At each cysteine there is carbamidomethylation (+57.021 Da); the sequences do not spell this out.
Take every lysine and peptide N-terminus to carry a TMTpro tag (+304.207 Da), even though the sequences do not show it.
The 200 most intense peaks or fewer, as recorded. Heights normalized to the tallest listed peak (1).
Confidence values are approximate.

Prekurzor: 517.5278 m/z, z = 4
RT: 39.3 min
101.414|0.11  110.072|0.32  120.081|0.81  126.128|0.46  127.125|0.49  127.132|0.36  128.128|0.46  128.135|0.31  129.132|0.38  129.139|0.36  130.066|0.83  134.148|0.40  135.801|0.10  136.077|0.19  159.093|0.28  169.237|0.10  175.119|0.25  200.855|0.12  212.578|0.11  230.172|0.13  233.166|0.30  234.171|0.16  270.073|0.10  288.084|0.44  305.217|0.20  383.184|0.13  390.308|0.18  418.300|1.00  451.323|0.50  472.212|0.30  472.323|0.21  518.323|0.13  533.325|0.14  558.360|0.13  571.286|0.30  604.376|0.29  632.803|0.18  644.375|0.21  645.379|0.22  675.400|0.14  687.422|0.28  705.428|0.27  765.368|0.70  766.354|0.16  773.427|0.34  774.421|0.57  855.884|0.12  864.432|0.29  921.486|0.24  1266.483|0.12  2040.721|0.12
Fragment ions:
175.12  y1
472.21  y3
571.29  y4
765.37  y6
383.18  y6(2+)
864.43  y7
418.30  b1
604.38  b2
705.43  b3
687.42  b3-H2O
390.31  a1
110.07  imm H
159.09  imm W
305.22  cleaved tag
126.13  tag reporter
127.13  tag reporter
127.13  tag reporter
128.13  tag reporter
128.14  tag reporter
129.13  tag reporter
129.14  tag reporter
134.15  tag reporter
Ranking:
- LWTVNGDLVGHVHCR [high, 99%]
PTMs: only the fixed ones
Elemental formula: C85[13C]7H144N26[15N]2O24S
Monoisotopic mass: 2066.0805 Da
Matched intensity: 53%
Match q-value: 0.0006
Order taken from the database: V4-L8, G10-H11, H13-C14

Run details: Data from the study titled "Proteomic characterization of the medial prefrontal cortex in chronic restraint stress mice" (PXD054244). Derived from Mus musculus. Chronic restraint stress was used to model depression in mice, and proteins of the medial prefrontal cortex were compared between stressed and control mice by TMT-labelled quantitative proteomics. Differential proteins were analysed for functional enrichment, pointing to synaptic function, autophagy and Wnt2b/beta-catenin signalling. The sample: material: medial prefrontal cortex. Peptides were produced with trypsin as the protease. Analysis was carried out on Orbitrap Fusion Lumos.